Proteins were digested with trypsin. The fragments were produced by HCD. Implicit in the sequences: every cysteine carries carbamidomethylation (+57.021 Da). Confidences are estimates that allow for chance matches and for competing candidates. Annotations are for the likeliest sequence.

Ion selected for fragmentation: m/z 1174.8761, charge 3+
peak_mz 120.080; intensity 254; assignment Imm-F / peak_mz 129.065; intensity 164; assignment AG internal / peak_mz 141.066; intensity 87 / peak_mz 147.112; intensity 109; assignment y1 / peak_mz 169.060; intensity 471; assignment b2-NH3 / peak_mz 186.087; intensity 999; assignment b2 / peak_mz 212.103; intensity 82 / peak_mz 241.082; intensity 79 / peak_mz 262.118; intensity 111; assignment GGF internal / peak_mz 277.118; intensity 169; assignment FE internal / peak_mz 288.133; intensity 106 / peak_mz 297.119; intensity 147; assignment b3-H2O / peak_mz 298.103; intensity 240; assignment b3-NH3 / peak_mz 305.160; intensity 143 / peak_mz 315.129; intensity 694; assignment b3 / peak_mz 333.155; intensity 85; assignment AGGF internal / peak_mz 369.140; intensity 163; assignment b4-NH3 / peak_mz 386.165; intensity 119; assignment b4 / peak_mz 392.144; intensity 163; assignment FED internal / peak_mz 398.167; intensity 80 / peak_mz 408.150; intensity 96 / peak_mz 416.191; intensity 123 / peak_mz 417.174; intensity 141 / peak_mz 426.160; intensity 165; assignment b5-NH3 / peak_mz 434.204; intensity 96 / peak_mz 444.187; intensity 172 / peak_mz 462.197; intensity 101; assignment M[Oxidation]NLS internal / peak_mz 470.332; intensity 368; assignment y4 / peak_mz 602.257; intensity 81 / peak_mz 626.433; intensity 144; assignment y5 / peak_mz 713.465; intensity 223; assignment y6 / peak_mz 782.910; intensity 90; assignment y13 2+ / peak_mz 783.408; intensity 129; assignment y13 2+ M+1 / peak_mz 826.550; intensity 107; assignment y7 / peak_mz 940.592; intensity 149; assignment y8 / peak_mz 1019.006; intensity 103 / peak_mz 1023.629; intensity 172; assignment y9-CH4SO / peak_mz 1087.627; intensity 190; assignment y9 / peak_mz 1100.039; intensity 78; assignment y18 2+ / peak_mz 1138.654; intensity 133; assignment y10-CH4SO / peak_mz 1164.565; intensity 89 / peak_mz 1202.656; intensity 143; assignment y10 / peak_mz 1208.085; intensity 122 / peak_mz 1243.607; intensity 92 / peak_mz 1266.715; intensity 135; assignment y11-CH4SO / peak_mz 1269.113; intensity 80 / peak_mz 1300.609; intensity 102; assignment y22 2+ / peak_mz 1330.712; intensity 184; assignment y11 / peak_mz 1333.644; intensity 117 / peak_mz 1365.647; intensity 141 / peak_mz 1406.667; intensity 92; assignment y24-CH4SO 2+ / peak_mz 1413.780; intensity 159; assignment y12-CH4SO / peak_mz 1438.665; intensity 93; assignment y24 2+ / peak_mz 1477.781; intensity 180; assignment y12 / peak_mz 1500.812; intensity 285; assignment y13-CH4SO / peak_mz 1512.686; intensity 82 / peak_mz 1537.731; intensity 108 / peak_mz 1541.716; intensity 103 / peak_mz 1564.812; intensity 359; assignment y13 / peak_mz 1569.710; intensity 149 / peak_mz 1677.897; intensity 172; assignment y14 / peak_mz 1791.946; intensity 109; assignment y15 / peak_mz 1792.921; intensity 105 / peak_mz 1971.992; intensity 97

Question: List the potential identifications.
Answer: GQEAGGFFEDASQYDENLSFQDM[Oxidation]NLSRPLLK - firm, 99%

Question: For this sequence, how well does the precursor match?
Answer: m/z calculated: 1174.8755. Resulting error: +0.6 ppm.

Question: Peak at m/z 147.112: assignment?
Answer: Peak m/z 147.112 -> y1: the last residue (K), charge 1+.